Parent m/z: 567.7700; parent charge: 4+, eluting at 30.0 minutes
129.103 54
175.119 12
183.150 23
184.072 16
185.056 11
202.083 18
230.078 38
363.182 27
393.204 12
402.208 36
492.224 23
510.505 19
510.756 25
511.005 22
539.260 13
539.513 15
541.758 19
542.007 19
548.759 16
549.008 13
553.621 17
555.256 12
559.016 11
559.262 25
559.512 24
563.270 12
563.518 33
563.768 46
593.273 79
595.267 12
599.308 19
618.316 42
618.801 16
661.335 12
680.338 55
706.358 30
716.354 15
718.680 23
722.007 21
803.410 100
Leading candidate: NDGEGHARPQSGMKPLTEGMR [confident]
Monoisotopic mass: 2267.0535 Da | Explained intensity: 72% | Bond coverage: 13 of 20 | Species: Homo sapiens | Order not shown by the fragments: A7-R8, P9-K14, G19-M20
Fragment matches: 175.12 -> y1 | 363.18 -> y3 | 492.22 -> y4 | 593.27 -> y5 | 706.36 -> y6 | 803.41 -> y7 | 402.21 -> y7(2+) | 716.35 -> y13(2+) | 553.62 -> y15(3+) | 599.31 -> y16(3+) | 618.32 -> y17(3+) | 661.34 -> y18(3+) | 680.34 -> y19(3+) | 510.51 -> y19(4+) | 718.68 -> y20(3+) | 539.26 -> y20(4+) | 230.08 -> b2 | 393.20 -> y7-H2O(2+) | 202.08 -> a2 | 563.27 -> prec-H2O(4+) | 563.52 -> prec-NH3(4+) | 510.76 -> y19(4+) M+1 | 511.01 -> y19(4+) M+2 | 539.51 -> y20(4+) M+1 | 563.77 -> prec-NH3(4+) M+1

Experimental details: Source species: Homo sapiens. The technique used to fragment the peptides was HCD.